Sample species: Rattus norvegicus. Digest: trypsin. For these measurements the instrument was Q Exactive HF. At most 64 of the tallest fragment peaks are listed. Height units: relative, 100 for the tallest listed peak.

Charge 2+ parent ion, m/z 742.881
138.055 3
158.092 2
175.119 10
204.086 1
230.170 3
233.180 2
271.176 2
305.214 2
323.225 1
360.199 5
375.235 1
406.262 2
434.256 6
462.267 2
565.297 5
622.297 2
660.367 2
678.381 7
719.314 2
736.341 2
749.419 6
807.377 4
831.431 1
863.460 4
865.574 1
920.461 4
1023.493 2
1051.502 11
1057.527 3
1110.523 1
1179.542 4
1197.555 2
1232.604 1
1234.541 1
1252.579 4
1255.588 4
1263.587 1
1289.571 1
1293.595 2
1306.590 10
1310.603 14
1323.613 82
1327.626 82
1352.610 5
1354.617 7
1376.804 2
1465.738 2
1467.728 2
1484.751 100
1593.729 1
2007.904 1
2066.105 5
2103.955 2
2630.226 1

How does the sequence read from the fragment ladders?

The precursor appears at m/z 742.881 with charge 2+; its neutral mass is 1483.747 Da.

y ions: C-terminus first, starting mass water plus a proton (19.018):
y1 175.119: +156.101 = R
y3 375.235: +200.116 = perhaps L/I + S, or T + V (order unknown)
y4 462.267: +87.032 = S
y5 622.297: +160.030 = C(+57.02)
y6 736.341: +114.044 = N
y7 807.377: +71.036 = A
y8 920.461: +113.084 = L/I
y9 1051.502: +131.041 = M
Final y -> MH+: 433.25 = E with the terminal +304.21

The b-ion series, read from the N-terminus, with a start of 1.007 (one proton):
b1 434.256: +433.249 = E with the terminal +304.21
b2 565.297: +131.041 = M
b3 678.381: +113.084 = L/I
b4 749.419: +71.038 = A
b5 863.460: +114.041 = N
b6 1023.493: +160.033 = C(+57.02)
b7 1110.523: +87.030 = S
b8 1197.555: +87.032 = S
From the last b ion to the whole peptide (MH+ - H2O): 269.19 = perhaps L/I + R (order unknown)

Across the two ladders, b 1197.555 to the complement of y 175.119: 113.09 = L/I

Peptide matched to the spectrum: (+304.21)-EMLANC(+57.02)SSLR, computed mass 1483.745 Da. Note that the steps do not separate L from I.

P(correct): 99%
Matched peaks: 1484.751 [precursor] | 1051.502 [y9] | 175.119 [y1] | 678.381 [b3] | 749.419 [b4] | 434.256 [b1] | 565.297 [b2] | 807.377 [y7] | 863.460 [b5] | 1179.542 [b8-H2O] | 920.461 [y8] | 1023.493 [b6] | 719.314 [y6-NH3] | 736.341 [y6] | 305.214 [cleaved tag] | 158.092 [y1-NH3] | 622.297 [y5] | 1197.555 [b8] | 660.367 [b3-H2O] | 462.267 [y4] | 271.176 [y2-NH3] | 406.262 [a1] | 1110.523 [b7] | 375.235 [y3]